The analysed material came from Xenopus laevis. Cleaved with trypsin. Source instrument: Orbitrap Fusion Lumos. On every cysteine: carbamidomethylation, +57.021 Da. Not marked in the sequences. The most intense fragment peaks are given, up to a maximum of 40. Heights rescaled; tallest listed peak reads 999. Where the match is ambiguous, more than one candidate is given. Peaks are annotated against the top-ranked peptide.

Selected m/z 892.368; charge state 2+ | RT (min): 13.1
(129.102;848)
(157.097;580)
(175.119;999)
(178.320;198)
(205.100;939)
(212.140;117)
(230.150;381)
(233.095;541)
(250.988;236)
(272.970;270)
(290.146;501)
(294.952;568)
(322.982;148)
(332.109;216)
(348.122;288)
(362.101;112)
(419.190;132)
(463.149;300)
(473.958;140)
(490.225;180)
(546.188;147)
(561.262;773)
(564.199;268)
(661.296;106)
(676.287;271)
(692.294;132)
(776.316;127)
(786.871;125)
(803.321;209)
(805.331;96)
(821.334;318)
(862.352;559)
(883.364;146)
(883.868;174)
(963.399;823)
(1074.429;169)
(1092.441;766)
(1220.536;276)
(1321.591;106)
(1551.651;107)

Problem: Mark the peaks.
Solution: 175.119 y1 +R, 290.146 y2 +D, 419.190 y3 +E, 490.225 y4 +A, 561.262 y5 +A, 676.287 y6 +D, 805.331 y7 +E, 862.352 y8 +G, 963.399 y9 +T, 1092.441 y10 +E, 1220.536 y11 +K, 1321.591 y12 +T, 661.296 y12²⁺, 1551.651 y14 +DD, 776.316 y14²⁺, 233.095 b2 +TM, 348.122 b3 +D, 463.149 b4 +D, 564.199 b5 +T, 692.294 b6 +K, 821.334 b7 +E, 1074.429 y10-H2O, 546.188 b5-H2O, 803.321 b7-H2O, 205.100 a2, 883.364 p-H2O²⁺, 212.140 internal TK-H2O, 230.150 internal TK, 332.109 internal DDT, 362.101 internal MDD, 883.868 p-H2O²⁺ M+1

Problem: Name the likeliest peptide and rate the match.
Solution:
1. TMDDTKETGEDAAEDR (prob. 0.99)

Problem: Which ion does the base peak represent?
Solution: m/z: 175.119 | Ion: y1 | Description: the last residue (R), charge 1+

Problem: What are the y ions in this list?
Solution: y1, y2, y3, y4, y5, y6, y7, y8, y9, y10, y11, y12 and y14.

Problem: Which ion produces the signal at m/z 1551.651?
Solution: m/z 1551.651 is due to y14, that is, the last 14 residues (DDTKETGEDAAEDR), charge 1+.

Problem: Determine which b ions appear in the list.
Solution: b2, b3, b4, b5, b6 and b7.